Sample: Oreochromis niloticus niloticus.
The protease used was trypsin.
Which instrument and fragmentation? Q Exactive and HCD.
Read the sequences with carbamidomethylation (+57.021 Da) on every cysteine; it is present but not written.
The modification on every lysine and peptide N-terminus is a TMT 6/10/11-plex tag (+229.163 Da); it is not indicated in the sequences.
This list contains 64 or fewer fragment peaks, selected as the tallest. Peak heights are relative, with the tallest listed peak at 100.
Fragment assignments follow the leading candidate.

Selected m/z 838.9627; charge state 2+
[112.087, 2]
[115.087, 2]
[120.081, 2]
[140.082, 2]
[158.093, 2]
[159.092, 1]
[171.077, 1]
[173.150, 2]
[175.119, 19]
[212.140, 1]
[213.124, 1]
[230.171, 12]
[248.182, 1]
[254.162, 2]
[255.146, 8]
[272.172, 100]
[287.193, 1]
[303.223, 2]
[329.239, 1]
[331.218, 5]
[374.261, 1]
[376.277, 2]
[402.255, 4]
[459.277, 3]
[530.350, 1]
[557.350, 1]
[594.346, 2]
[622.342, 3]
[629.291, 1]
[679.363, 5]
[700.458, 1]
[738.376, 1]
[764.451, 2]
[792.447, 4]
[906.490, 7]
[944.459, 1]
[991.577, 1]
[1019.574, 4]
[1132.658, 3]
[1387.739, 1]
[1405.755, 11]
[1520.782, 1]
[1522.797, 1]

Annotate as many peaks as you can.
- 272.172: y2
- 175.119: y1
- 230.171: intact tag
- 1405.755: b12
- 255.146: y2-NH3
- 906.490: b7
- 679.363: b5
- 331.218: b1
- 1019.574: b8
- 792.447: b6
- 402.255: b2
- 622.342: b4
- 1132.658: b9
- 459.277: b3
- 254.162: y2-H2O
- 158.093: y1-NH3
- 112.087: imm R-NH3
- 303.223: a1
- 594.346: a4
- 764.451: a6
- 991.577: a8
- 1387.739: b12-H2O
- 374.261: a2

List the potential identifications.
TAGYGINILGTDPR (firm)